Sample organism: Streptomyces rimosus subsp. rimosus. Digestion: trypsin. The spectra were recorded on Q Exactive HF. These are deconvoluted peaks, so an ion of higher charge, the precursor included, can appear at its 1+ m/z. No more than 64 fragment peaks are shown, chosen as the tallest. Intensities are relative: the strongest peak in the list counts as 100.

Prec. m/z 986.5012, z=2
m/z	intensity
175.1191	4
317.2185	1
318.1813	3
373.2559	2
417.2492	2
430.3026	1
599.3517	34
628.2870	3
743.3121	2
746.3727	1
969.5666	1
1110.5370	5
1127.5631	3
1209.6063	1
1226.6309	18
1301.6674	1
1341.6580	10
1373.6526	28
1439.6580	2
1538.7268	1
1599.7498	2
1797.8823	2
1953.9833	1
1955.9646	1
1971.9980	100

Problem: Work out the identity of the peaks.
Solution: 1971.9980 prec; 599.3517 y5; 1373.6526 b12; 1226.6309 y10; 1341.6580 y11; 1110.5370 y9-NH3; 175.1191 y1; 1127.5631 y9; 318.1813 b3; 373.2559 y3; 1797.8823 b16; 417.2492 b4; 1599.7498 b14; 1439.6580 y12-NH3; 746.3727 b7; 1538.7268 y13-NH3; 1209.6063 y10-NH3

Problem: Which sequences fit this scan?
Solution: VAFVVDDVPC(+57.02)RDPEVVR - 99%